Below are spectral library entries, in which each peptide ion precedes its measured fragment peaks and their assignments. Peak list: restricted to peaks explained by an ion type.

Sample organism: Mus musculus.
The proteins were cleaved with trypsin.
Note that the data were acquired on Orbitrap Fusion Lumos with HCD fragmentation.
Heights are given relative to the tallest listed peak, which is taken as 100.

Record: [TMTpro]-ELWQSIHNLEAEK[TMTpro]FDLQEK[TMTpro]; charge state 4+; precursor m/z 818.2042
110.071	46	Imm-H
159.092	100	Imm-W
215.139	48	int(LE-CO)
243.134	16	int(LE)
252.110	14	int(HN)
305.214	41	whole tag
315.145	20	int(WQ)
451.320	74	y1
580.363	63	y2
599.831	27	b7++
647.848	20	b8-H2O++
656.852	55	b8++
691.396	23	y12+++
708.422	44	y3
713.395	16	b9++
758.456	17	y7++
758.957	20	y7++ iso1
777.916	14	b10++
778.419	24	b10++ iso1
813.950	34	p-NH3++++
814.202	42	p-NH3++++ iso1
821.507	72	y4
822.979	13	y8++
823.478	18	y8++ iso1
858.496	32	y9++
858.997	46	y9++ iso1
923.017	28	y10++
923.519	41	y10++ iso1
930.499	12	b5-H2O
936.533	34	y5
948.517	17	b5
979.560	19	y11++
980.061	36	y11++ iso1
1028.073	12	y12-NH3++
1036.585	24	y12++
1037.082	43	y12++ iso1
1061.596	18	b6
1083.603	28	y6
1105.112	11	y13++
1105.614	22	y13++ iso1
Probability: 0.99

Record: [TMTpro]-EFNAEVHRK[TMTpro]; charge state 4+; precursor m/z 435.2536
102.055	10	Imm-E
110.072	8	Imm-H
120.081	100	Imm-F
262.119	5	int(FN)
294.168	3	int(HR)
304.214	8	y2++
305.215	40	whole tag
364.232	8	y3-NH3++
372.745	26	y3++
406.263	24	a1
413.766	3	y4-NH3++
422.279	53	y4++
451.322	15	y1
477.795	7	y5-H2O++
486.801	35	y5++
513.808	3	y6-NH3++
522.320	41	y6++
553.334	12	a2
563.317	12	b2-H2O
570.331	3	y7-H2O++
570.828	18	y7-NH3++
579.341	20	y7++
581.328	41	b2
590.402	5	y2-NH3
644.362	5	y8-NH3++
667.376	4	a3
678.344	3	b3-NH3
695.371	23	b3
766.409	4	b4
878.424	5	b5-NH3
Probability: 0.99

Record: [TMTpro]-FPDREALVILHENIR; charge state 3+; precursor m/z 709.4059
110.071	53	Imm-H
120.081	15	Imm-F
175.119	55	y1
305.214	16	whole tag
402.246	41	y3
410.736	21	b4++
452.283	37	b1
466.744	18	b5-NH3++
531.288	17	y4
567.318	14	b7++
616.851	21	b8++
617.354	22	b8++ iso1
651.322	19	y5-NH3
664.364	26	b3
668.347	39	y5
673.393	32	b9++
703.734	14	p-NH3+++
704.065	34	p-NH3+++ iso1
729.936	33	b10++
731.929	75	y12++
732.430	100	y12++ iso1
781.432	41	y6
894.513	36	y7
993.581	29	y8
1003.520	18	b6-NH3
1106.671	16	y9
1177.703	17	y10
Probability: 0.99